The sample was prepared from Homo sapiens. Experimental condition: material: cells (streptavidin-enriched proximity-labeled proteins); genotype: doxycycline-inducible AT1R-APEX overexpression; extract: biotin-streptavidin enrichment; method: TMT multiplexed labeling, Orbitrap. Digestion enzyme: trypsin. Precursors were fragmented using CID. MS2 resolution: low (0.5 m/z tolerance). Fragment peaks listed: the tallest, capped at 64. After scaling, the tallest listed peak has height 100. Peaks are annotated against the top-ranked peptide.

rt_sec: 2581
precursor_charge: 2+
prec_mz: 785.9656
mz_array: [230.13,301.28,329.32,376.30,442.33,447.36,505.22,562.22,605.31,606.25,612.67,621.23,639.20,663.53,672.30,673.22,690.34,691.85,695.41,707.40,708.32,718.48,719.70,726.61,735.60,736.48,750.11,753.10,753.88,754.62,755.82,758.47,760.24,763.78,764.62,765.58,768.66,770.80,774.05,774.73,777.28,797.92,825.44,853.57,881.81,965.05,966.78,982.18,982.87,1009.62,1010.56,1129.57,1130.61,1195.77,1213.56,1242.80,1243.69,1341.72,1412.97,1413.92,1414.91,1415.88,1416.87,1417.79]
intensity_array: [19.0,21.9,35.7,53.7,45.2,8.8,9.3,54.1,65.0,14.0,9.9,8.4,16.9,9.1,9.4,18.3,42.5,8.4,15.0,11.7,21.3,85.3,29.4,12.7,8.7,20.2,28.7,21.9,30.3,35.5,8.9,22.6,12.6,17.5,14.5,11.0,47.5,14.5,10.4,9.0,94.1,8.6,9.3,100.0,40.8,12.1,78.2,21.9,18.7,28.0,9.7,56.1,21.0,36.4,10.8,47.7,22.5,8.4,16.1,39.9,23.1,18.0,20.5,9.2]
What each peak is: 376.30 y1 +K(+229.16), 505.22 y2 +E, 562.22 y3 +G, 690.34 y4 +Q, 853.57 y5 +Y, 966.78 y6 +L, 1129.57 y7 +Y, 1242.80 y8 +L, 329.32 b1 +(+229.16)-V, 442.33 b2 +L, 605.31 b3 +Y, 718.48 b4 +L, 1009.62 b6 +YQ, 1195.77 b8 +GE, 301.28 a1, 777.28 precursor-H2O++, 606.25 b3 M+1, 1010.56 b6 M+1, 1130.61 y7 M+1, 1243.69 y8 M+1
Best hit: (+229.16)-VLYLYQGEK(+229.16)
Probability correct: 0.99
Alternatives: -
Modifications: a TMT 6/10/11-plex tag on the N-terminus and a TMT 6/10/11-plex tag on K9
Precursor mass error: -0.4 ppm
Explained intensity: 54%
Backbone bonds with an ion: 8 of 8
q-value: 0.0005
Source protein: Constitutive coactivator of peroxisome proliferator-activated receptor gamma (FAM120B, Q96EK7)
Neutral mass: 1569.917 Da